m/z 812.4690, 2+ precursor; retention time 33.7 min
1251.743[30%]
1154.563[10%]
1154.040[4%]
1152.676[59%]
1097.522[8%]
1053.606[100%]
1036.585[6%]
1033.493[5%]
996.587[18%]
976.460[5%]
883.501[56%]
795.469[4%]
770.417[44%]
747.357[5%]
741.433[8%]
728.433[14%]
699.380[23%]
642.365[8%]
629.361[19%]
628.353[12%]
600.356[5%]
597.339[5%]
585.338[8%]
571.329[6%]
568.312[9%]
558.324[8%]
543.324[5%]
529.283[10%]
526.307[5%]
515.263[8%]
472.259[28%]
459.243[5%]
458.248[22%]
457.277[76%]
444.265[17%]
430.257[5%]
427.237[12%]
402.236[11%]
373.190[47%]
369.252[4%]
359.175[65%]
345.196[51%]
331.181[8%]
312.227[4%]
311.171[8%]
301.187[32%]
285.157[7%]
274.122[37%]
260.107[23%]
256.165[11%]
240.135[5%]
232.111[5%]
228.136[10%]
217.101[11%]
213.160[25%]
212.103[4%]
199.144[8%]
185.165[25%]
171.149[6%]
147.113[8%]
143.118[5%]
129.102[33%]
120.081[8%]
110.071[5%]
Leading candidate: ICGVVVGIIANQPNVK
Probability correct: 0.99
Alternatives: none close
Mods: none
Chemical formula: C72H126N20O20S
Precursor error: +3.5 ppm
Matched intensity: 72%
Backbone bonds with an ion: 12 of 15
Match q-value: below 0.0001
Protein's organism: Akkermansia muciniphila
Residues whose order the peaks leave open: I1-C2, P13-V15
Peak annotations:
1251.743[30%] <y12>
1154.563[10%] <n/a>
1154.040[4%] <n/a>
1152.676[59%] <y11>
1097.522[8%] <n/a>
1053.606[100%] <y10>
1036.585[6%] <y10-NH3>
1033.493[5%] <n/a>
996.587[18%] <y9>
976.460[5%] <n/a>
883.501[56%] <y8>
795.469[4%] <n/a>
770.417[44%] <y7>
747.357[5%] <n/a>
741.433[8%] <b8>
728.433[14%] <n/a>
699.380[23%] <y6>
642.365[8%] <n/a>
629.361[19%] <n/a>
628.353[12%] <b7>
600.356[5%] <a7>
597.339[5%] <n/a>
585.338[8%] <y5>
571.329[6%] <b6>
568.312[9%] <y5-NH3>
558.324[8%] <n/a>
543.324[5%] <n/a>
529.283[10%] <n/a>
526.307[5%] <n/a>
515.263[8%] <n/a>
472.259[28%] <b5>
459.243[5%] <n/a>
458.248[22%] <n/a>
457.277[76%] <y4>
444.265[17%] <a5>
430.257[5%] <n/a>
427.237[12%] <n/a>
402.236[11%] <n/a>
373.190[47%] <b4>
369.252[4%] <VVGI internal>
359.175[65%] <CGVV internal>
345.196[51%] <a4>
331.181[8%] <n/a>
312.227[4%] <n/a>
311.171[8%] <PNV internal>
301.187[32%] <n/a>
285.157[7%] <n/a>
274.122[37%] <b3>
260.107[23%] <CGV internal>
256.165[11%] <GVV internal>
240.135[5%] <n/a>
232.111[5%] <n/a>
228.136[10%] <n/a>
217.101[11%] <b2>
213.160[25%] <n/a>
212.103[4%] <PN internal>
199.144[8%] <VV internal>
185.165[25%] <n/a>
171.149[6%] <VV-CO internal>
147.113[8%] <y1>
143.118[5%] <n/a>
129.102[33%] <y1-H2O>
120.081[8%] <n/a>
110.071[5%] <n/a>
Likely co-fragmented peptide: LVVQGITGSAGAFHAKNCMDFGTNVVAGVTPGK (4+), giving 213.160 is b2; 301.187 is y3; 312.227 is b3; 402.236 is y4; 558.324 is y6; 629.361 is y7; 728.433 is y8

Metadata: The biological material was derived from Akkermansia muciniphila ATCC BAA-835. Conditions of this sample: strain: MucT (ATCC BAA-835); material: cells; medium: basal medium; treatment: vehicle control; time: 21 h. Digestion: trypsin. Instrument: Orbitrap Exploris 480, HCD.